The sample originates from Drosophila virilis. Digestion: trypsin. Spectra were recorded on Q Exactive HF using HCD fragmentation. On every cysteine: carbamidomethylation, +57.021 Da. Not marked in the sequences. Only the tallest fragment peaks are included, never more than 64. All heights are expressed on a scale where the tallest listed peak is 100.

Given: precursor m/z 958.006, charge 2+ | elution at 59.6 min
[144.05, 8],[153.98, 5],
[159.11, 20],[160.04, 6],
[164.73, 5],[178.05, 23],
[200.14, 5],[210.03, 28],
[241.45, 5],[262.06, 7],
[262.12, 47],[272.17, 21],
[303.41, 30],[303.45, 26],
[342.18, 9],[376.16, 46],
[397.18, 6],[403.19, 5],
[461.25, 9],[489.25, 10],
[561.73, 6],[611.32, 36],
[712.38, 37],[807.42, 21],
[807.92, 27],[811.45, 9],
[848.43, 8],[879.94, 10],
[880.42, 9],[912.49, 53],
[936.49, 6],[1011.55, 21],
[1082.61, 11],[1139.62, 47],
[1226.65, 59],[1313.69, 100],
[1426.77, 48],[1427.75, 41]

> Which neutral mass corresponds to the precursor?
Mass (neutral) 1913.997 Da, computed as (m/z − 1.00728) × 2.

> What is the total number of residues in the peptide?
19 residues in total.

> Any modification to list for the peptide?
None.

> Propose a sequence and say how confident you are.
FNNLLSSGAVTVTGPGQPR [secure, 99%]

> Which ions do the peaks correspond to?
262.12 [b2], 272.17 [y2], 342.18 [internal NNL], 376.16 [b3], 461.25 [a4], 489.25 [b4], 611.32 [y6], 712.38 [y7], 811.45 [y8], 912.49 [y9], 1011.55 [y10], 1082.61 [y11], 1139.62 [y12], 1226.65 [y13], 1313.69 [y14], 1426.77 [y15]

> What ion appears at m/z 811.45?
For m/z 811.45, the assignment is y8: the last 8 residues (VTGPGQPR), charge 1+.

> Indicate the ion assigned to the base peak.
m/z 1313.69 = y14; the last 14 residues (SSGAVTVTGPGQPR), charge 1+.

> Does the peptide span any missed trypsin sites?
There are none.